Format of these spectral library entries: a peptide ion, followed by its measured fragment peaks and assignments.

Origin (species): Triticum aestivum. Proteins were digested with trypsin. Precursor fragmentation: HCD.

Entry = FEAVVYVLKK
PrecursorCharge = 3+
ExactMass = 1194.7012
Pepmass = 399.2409
110.072 = 0.02
120.081 = 1.00 immonium F
129.066 = 0.06
129.103 = 0.40 y1-H2O
130.086 = 0.05 y1-NH3
136.076 = 0.41 immonium Y
143.118 = 0.20 int(AV-CO)
147.113 = 0.10 y1
155.082 = 0.03
157.135 = 0.03
159.077 = 0.03
169.134 = 0.02
171.113 = 0.13 int(AV)
171.150 = 0.11 int(VV-CO)
173.093 = 0.07 int(EA-CO)
173.129 = 0.05
175.119 = 0.06
183.078 = 0.03 int(EA-H2O)
183.113 = 0.12
185.166 = 0.03 int(VL-CO)
186.092 = 0.04
187.109 = 0.06
189.102 = 0.04
199.144 = 0.04 int(VV)
199.181 = 0.02
201.088 = 0.07 int(EA)
201.124 = 0.24
212.104 = 0.02
213.161 = 0.02 int(VL)
219.151 = 0.02
225.773 = 0.02
232.141 = 0.09
235.145 = 0.07 int(VY-CO)
237.160 = 0.05
240.100 = 0.04
242.187 = 0.11 int(LK)
249.124 = 0.17 a2
255.172 = 0.02
257.199 = 0.03 y2-H2O
263.140 = 0.13 int(VY)
270.182 = 0.02 int(AVV)
275.208 = 0.13 y2
277.119 = 0.14 b2
282.147 = 0.03 int(EAV-H2O)
282.182 = 0.73
283.145 = 0.02
286.177 = 0.03
300.155 = 0.02 int(EAV)
300.194 = 0.09
348.156 = 0.15 b3
362.211 = 0.07 int(VVY)
379.210 = 0.08
388.293 = 0.13 y3
416.260 = 0.04
419.230 = 0.04 a4
447.224 = 0.07 b4
487.363 = 0.11 y4
542.274 = 0.10
543.328 = 0.04
640.379 = 0.03
650.424 = 0.18 y5
653.305 = 0.03
699.417 = 0.04
749.494 = 0.13 y6
Confidence: very strong, 99%

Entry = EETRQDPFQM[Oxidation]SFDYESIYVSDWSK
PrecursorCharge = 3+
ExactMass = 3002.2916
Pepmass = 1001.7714
110.071 = 0.37
120.071 = 0.13
120.081 = 0.69 immonium F
129.102 = 0.51 y1-H2O
130.087 = 0.14 y1-NH3
136.076 = 0.79 immonium Y
143.119 = 0.14
147.113 = 0.40 y1
159.078 = 0.09
159.093 = 0.29 immonium W
173.130 = 0.12 int(SI-CO)
175.120 = 0.22
185.093 = 0.11 int(DP-CO)
195.076 = 0.10
201.124 = 0.20 int(SI)
213.088 = 0.12 int(DP)
217.135 = 0.11
225.760 = 0.15
225.785 = 0.20
230.079 = 0.17
234.146 = 0.17 y2
235.078 = 0.11
279.099 = 0.10 int(DY)
293.114 = 0.09 int(YE)
332.161 = 0.11
350.139 = 0.09
419.689 = 0.10 b7-H2O(2+)
420.227 = 0.28 y3
465.203 = 0.10 int(YVSD)
498.231 = 0.09 b4-H2O
516.242 = 0.13 b4
535.253 = 0.19 y4
590.246 = 0.09
591.350 = 0.21
622.284 = 0.59 y5
639.777 = 0.16 b10(2+)
644.299 = 0.11 b5
661.337 = 0.10
674.289 = 0.10 b11-H2O(2+)
721.355 = 0.31 y6
741.314 = 0.45 b6-H2O
759.325 = 1.00 b6
856.391 = 0.11 b7
869.382 = 0.12
884.418 = 0.70 y7
971.484 = 0.10
975.453 = 0.23 a8
984.512 = 0.10
985.440 = 0.17 b8-H2O
997.499 = 0.15 y8
1003.450 = 0.48 b8
1084.535 = 0.43 y9
1106.490 = 0.11
1113.588 = 0.10
1114.531 = 0.15
1131.513 = 0.35 b9
1213.578 = 0.19 y10
1214.570 = 0.22
1302.583 = 0.13
1376.661 = 0.16
1491.651 = 0.14
1726.745 = 0.13 b14-CH4SO
2953.463 = 0.19
2969.175 = 0.16
Confidence: very strong, 99%

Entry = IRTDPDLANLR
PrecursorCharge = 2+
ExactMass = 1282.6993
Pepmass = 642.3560
110.072 = 0.09
112.087 = 0.04 immonium R-NH3
115.087 = 0.05
120.081 = 0.04
129.103 = 0.14
130.087 = 0.03
136.076 = 0.06
143.082 = 0.23
147.113 = 0.06
157.108 = 0.03 y1-H2O
158.092 = 0.05 y1-NH3
175.119 = 0.25 y1
191.085 = 0.10
193.080 = 0.06
195.089 = 0.04
198.034 = 0.03
201.123 = 0.06
213.088 = 0.03 int(DP)
216.045 = 0.04
219.080 = 0.03
228.135 = 0.03 int(NL)
244.165 = 0.03
247.128 = 0.04
253.167 = 0.26 b2-NH3
270.192 = 0.07 b2
271.175 = 0.04 y2-NH3
288.203 = 0.05 y2
356.157 = 0.03
385.221 = 0.04 y3-NH3
399.729 = 0.03 y7(2+)
414.284 = 0.08
469.241 = 0.05 b4-NH3
473.286 = 0.03 y4
486.268 = 0.91 b4
520.815 = 0.04
577.308 = 0.04 y10-NH3(2+)
578.347 = 0.10
585.818 = 0.03 y10(2+)
586.370 = 0.48 y5
620.345 = 0.04
625.345 = 0.04
633.364 = 0.08
633.870 = 0.15
698.348 = 0.35 b6
701.359 = 0.03
781.433 = 0.04
798.450 = 1.00 y7
811.435 = 0.08 b7
815.375 = 0.03
816.366 = 0.08
882.469 = 0.08 b8
893.417 = 0.03
913.480 = 0.05 y8
996.513 = 0.12 b9
1014.525 = 0.15 y9
1034.446 = 0.03
1035.439 = 0.11
1036.443 = 0.18
1062.487 = 0.05
1064.497 = 0.05
1081.606 = 0.07 a10
1109.597 = 0.05 b10
1127.652 = 0.05
1153.602 = 0.04 y10-NH3
Confidence: very strong, 99%

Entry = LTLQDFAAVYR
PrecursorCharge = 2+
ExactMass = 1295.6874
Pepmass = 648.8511
110.071 = 0.23
120.081 = 0.88 immonium F
129.103 = 0.38
130.066 = 0.09
130.087 = 0.12
131.118 = 0.19
136.076 = 0.29 immonium Y
142.123 = 0.14
147.113 = 0.21
152.108 = 0.09
159.092 = 0.10
169.134 = 0.22
175.119 = 0.52 y1
187.145 = 0.58 a2
191.119 = 0.16 int(FA-CO)
197.129 = 0.44 b2-H2O
199.108 = 0.20
199.181 = 0.10
201.124 = 0.10
211.145 = 0.08
213.088 = 0.10
215.139 = 0.48 b2
217.082 = 0.08
219.115 = 0.08 int(FA)
225.124 = 0.09
225.777 = 0.12
227.104 = 0.14
231.099 = 0.10
241.083 = 0.09
242.151 = 0.19 int(LQ)
244.093 = 0.12 int(QD)
253.095 = 0.08
259.093 = 0.28
294.182 = 0.10
310.214 = 0.18 b3-H2O
321.156 = 0.08 y2-NH3
322.189 = 0.08
338.186 = 0.12 y2
340.152 = 0.08
357.179 = 0.10 int(LQD)
437.251 = 0.11 y3
448.231 = 0.18
470.336 = 0.22
476.241 = 0.15 y8-H2O(2+)
508.290 = 0.21 y4
579.326 = 0.35 y5
630.322 = 0.23
726.395 = 0.63 y6
737.493 = 0.14
743.440 = 0.09
794.535 = 0.21
798.405 = 0.17
840.512 = 0.18
841.418 = 1.00 y7
856.532 = 0.15
895.455 = 0.18
941.578 = 0.11
952.456 = 0.26 y8-NH3
969.481 = 0.77 y8
1069.639 = 0.18
1082.565 = 0.43 y9
1183.608 = 0.13 y10
1198.675 = 0.11
1199.672 = 0.13
Confidence: very strong, 99%

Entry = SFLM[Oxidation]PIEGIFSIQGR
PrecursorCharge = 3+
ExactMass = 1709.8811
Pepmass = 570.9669
110.072 = 0.03
112.087 = 0.04 immonium R-NH3
115.087 = 0.03
120.081 = 0.48 immonium F
129.103 = 0.09
136.076 = 0.07
141.103 = 0.11
143.118 = 0.04
157.108 = 0.04 y1-H2O
158.093 = 0.08 y1-NH3
169.098 = 0.20
173.129 = 0.06
175.119 = 0.93 y1
180.102 = 0.04
183.150 = 0.15
187.072 = 0.03
199.181 = 0.03
201.124 = 0.03
207.114 = 0.17 a2
211.145 = 0.11
228.173 = 0.03
229.130 = 0.04
232.142 = 0.05 y2
235.108 = 0.11 b2
242.151 = 0.04
261.128 = 0.03
271.177 = 0.14
282.182 = 0.25
283.185 = 0.27
288.203 = 0.06
324.230 = 0.03
325.235 = 0.04
330.181 = 0.03 b3-H2O
340.189 = 0.03 int(PIE)
343.171 = 0.03 y3-NH3
343.219 = 0.04
348.192 = 0.08 b3
360.199 = 0.12 y3
367.274 = 0.06
368.275 = 0.15
385.261 = 0.04
395.266 = 0.06
396.269 = 0.16
397.209 = 0.06 int(PIEG)
402.288 = 0.04
413.295 = 0.03
417.691 = 0.03
439.311 = 0.03
473.283 = 0.13 y4
481.320 = 0.03
482.315 = 0.20
495.226 = 0.06 b4
499.346 = 0.04
510.358 = 0.07
535.342 = 0.07
536.333 = 0.07
542.299 = 0.03 y5-H2O
552.370 = 0.63
553.356 = 1.00
560.316 = 0.30 y5
707.386 = 0.27 y6
877.496 = 0.04 y8
891.419 = 0.03 b8
1006.539 = 0.05 y9
Confidence: very strong, 99%

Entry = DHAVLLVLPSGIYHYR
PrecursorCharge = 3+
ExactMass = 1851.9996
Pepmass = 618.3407
110.072 = 0.20 immonium H
120.081 = 0.28
129.103 = 0.20
130.087 = 0.06
136.076 = 0.23 immonium Y
143.118 = 0.05
147.113 = 0.10
148.061 = 0.06
157.098 = 0.08 int(PS-CO)
157.134 = 0.09
169.098 = 0.05
175.120 = 0.14 y1
183.114 = 0.05
185.093 = 0.07 int(PS)
185.129 = 0.05
185.165 = 0.06 int(VL-CO)
186.088 = 0.07
201.124 = 0.56
213.160 = 0.05 int(VL)
221.128 = 0.04
224.103 = 0.05 int(PSG-H2O)
227.176 = 0.04 int(LL)
229.119 = 0.22
233.165 = 0.05
242.115 = 0.06 int(PSG)
244.094 = 0.04
253.094 = 0.23 b2
262.142 = 0.05
301.129 = 0.05 int(YH)
317.128 = 0.06
324.131 = 0.29 b3
326.245 = 0.05 int(VLL)
327.206 = 0.06
338.183 = 0.06 y2
397.170 = 0.06
423.200 = 0.29 b4
425.204 = 0.09
447.188 = 0.09
448.231 = 0.04
475.243 = 0.09 y3
496.752 = 0.25 y8(2+)
536.284 = 0.47 b5
593.295 = 0.58
621.385 = 0.06
635.355 = 0.04
638.306 = 0.18 y4
649.369 = 0.64 b6
692.365 = 0.15
720.449 = 0.04
748.438 = 0.36 b7
751.394 = 0.05 y5
778.407 = 0.04
779.412 = 0.04
808.411 = 0.19 y6
823.401 = 0.07
878.424 = 0.04 y7-NH3
892.497 = 0.05
895.445 = 0.38 y7
918.484 = 0.04
937.444 = 0.09
974.490 = 0.12 y8-H2O
992.497 = 1.00 y8
1008.483 = 0.12
1105.584 = 0.09 y9
Confidence: very strong, 99%